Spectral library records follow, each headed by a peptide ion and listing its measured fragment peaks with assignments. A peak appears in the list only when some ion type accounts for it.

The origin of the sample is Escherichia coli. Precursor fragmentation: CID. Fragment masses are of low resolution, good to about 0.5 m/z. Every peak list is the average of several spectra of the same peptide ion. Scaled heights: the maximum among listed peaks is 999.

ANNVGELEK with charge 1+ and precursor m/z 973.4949
m/z=389.30 | ab=143 | label=y3; m/z=575.30 | ab=460 | label=y5; m/z=674.40 | ab=198 | label=y6; m/z=680.30 | ab=140 | label=b7-H2O;
m/z=698.30 | ab=113 | label=b7; m/z=788.40 | ab=259 | label=y7; m/z=809.50 | ab=137 | label=b8-H2O; m/z=827.30 | ab=152 | label=b8;
m/z=955.50 | ab=706 | label=p-H2O; m/z=956.50 | ab=999 | label=p-NH3
Probability: 0.99

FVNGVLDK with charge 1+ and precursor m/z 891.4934
m/z=375.20 | ab=629 | label=y3; m/z=474.30 | ab=126 | label=y4; m/z=499.20 | ab=204 | label=b5-H2O; m/z=517.10 | ab=324 | label=b5;
m/z=531.30 | ab=469 | label=y5; m/z=612.20 | ab=124 | label=b6-H2O; m/z=628.20 | ab=375 | label=y6-NH3; m/z=645.30 | ab=929 | label=y6;
m/z=646.30 | ab=297 | label=y6 M+1; m/z=727.40 | ab=213 | label=b7-H2O; m/z=744.40 | ab=137 | label=y7; m/z=745.30 | ab=425 | label=b7;
m/z=746.20 | ab=159 | label=b7 M+1; m/z=873.40 | ab=660 | label=p-H2O; m/z=874.40 | ab=999 | label=p-NH3
Probability: 0.99

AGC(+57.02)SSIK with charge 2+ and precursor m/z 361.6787
m/z=129.20 | ab=154 | label=b2; m/z=289.00 | ab=280 | label=b3; m/z=297.70 | ab=713 | label=y5++; m/z=326.20 | ab=95 | label=y6++;
m/z=347.30 | ab=128 | label=y3; m/z=416.20 | ab=28 | label=y4-H2O; m/z=434.20 | ab=476 | label=y4; m/z=435.20 | ab=82 | label=y4 M+1;
m/z=558.20 | ab=79 | label=b6-H2O; m/z=576.10 | ab=83 | label=b6; m/z=594.20 | ab=999 | label=y5; m/z=595.30 | ab=188 | label=y5 M+1;
m/z=651.20 | ab=416 | label=y6
Probability: 0.99